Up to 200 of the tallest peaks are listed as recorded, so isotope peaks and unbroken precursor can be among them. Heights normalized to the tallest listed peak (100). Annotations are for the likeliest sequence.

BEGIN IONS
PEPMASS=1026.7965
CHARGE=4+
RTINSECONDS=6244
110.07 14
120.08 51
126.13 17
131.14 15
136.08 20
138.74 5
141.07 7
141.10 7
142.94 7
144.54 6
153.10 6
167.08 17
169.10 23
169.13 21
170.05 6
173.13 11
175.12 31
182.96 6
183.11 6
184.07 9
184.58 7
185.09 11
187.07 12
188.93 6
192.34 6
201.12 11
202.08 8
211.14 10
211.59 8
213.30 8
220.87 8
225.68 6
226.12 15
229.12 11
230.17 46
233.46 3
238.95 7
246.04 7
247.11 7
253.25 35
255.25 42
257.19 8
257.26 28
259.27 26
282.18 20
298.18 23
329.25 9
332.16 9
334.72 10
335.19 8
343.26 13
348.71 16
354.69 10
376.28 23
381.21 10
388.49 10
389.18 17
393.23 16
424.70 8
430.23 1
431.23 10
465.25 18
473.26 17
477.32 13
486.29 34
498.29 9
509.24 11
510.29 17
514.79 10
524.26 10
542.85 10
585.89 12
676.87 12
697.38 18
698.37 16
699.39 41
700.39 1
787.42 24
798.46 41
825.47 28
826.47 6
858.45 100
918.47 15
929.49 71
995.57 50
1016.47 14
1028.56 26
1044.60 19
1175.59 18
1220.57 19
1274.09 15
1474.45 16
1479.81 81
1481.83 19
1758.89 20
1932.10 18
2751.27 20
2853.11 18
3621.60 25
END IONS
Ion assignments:
- 175.12: y1
- 1479.81: y15
- 473.26: b2
- 787.42: b5
- 858.45: b6
- 929.49: b7
- 1028.56: b8
- 1175.59: b9
- 282.18: int LPA
- 298.18: int PSL
- 389.18: int M[Oxidation]IQ
- 510.29: int PALLD
- 120.08: imm(F)
- 136.08: imm(Y)
- 230.17: intact tag
- 126.13: reporter ion
- 131.14: reporter ion
Ranked matches: {"[TMT6plex]-ENISNAAVM[Oxidation]IQPSLISYSFNSLPAPALLDVASIAADR": 0.60}
Observed mass: 4103.157 Da

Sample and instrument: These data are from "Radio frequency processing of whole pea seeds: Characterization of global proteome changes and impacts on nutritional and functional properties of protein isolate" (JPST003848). Species sampled: Lathyrus oleraceus subsp. oleraceus. Yellow pea seeds were treated with radio frequency processing and the protein isolate was analysed by TMT-labelled global proteomics. Runs are fractions of two TMT plexes; the mixed conditions are labelled within each run. Conditions of this sample: material: seed protein isolate. Digestion of the proteins employed trypsin. Data were collected on Q Exactive.